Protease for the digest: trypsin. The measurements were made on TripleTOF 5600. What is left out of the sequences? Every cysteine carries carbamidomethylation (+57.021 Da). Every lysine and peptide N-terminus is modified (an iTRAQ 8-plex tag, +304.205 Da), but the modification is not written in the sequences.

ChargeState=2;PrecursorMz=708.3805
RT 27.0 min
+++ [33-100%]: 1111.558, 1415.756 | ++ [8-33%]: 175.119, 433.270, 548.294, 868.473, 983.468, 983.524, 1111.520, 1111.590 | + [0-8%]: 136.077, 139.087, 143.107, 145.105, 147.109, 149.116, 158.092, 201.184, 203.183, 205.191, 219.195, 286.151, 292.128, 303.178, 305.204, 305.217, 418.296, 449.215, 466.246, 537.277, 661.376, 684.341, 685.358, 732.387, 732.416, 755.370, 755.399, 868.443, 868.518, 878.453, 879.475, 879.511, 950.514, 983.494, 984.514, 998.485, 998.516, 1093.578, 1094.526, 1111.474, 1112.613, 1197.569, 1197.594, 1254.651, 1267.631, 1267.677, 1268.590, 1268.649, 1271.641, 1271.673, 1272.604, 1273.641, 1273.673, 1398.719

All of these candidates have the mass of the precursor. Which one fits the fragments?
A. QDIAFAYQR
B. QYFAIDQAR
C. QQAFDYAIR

A, QDIAFAYQR. Per candidate, the matched b and y ions number 14 for A, 3 for B and 3 for C.

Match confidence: 99%
Identified fragments: 136.077: immonium Y | 158.092: y1-NH3+ | 175.119: y1+ | 286.151: y2-NH3+ | 303.178: y2+ | 433.270: b1+ | 449.215: y3-NH3+ | 466.246: y3+ | 537.277: y4+ | 548.294: b2+ | 661.376: b3+ | 684.341: y5+ | 732.416: b4+ | 755.370: y6+ | 868.473: y7+ | 879.475: b5+ | 950.514: b6+ | 983.494: y8+ | 1415.756: precursor+